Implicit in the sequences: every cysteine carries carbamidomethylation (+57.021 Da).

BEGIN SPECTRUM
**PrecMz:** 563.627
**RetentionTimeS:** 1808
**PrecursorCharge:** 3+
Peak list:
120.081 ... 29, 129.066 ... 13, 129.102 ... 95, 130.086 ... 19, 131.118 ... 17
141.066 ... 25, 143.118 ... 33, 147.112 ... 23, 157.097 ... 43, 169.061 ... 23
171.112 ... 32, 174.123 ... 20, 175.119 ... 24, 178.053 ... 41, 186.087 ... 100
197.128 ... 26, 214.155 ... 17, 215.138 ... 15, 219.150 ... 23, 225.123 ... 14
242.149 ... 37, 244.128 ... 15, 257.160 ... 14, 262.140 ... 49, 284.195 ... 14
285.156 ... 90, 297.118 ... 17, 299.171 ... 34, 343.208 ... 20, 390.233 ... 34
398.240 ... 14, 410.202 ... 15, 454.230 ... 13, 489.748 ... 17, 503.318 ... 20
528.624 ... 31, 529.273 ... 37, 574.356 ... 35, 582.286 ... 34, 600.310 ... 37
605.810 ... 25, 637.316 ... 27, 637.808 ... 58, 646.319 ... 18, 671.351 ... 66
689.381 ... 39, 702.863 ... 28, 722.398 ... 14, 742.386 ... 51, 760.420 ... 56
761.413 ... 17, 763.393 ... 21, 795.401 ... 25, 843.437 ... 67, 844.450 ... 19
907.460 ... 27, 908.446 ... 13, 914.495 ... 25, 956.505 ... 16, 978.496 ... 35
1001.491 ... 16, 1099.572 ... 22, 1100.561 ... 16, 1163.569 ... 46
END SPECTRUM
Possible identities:
  VGQLQGQAM[Oxidation]ADALKDK, firm
Modified residues: oxidation on M9
Chemical formula: C70H121N21O25S
Intensity explained: 57%
Backbone bonds with an ion: 14 of 15
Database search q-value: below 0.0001
Protein: Sugar ABC transporter periplasmic protein (RAM_13120, A0A9R0U7X1)
Protein positions: 158-173
Organism: Amycolatopsis mediterranei
Order not shown by the fragments: G6-Q7
Fragment annotation:
a2: 129.102
y1-NH3: 130.086
y1: 147.112
b2: 157.097
GQ internal: 186.087
QL-CO internal: 214.155
QL internal: 242.149
y2-H2O: 244.128
a3: 257.160
y2: 262.140
b3: 285.156
GQL internal: 299.171
y3: 390.233
b4: 398.240
y8 2+: 454.230
y9 2+: 489.748
y4: 503.318
y5: 574.356
y11 2+: 582.286
y12-H2O 2+: 637.316
y12-NH3 2+: 637.808
y12 2+: 646.319
y6: 689.381
y13 2+: 702.863
y7: 760.420
y15 2+: 795.401
y8: 907.460
y9-CH4SO: 914.495
y9: 978.496
y11-CH4SO: 1099.572
y11: 1163.569

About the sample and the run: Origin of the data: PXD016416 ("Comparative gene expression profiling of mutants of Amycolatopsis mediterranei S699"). Species: Amycolatopsis mediterranei S699. Recorded for this sample: material: cells. Protein cleavage by trypsin. Source instrument: Q Exactive.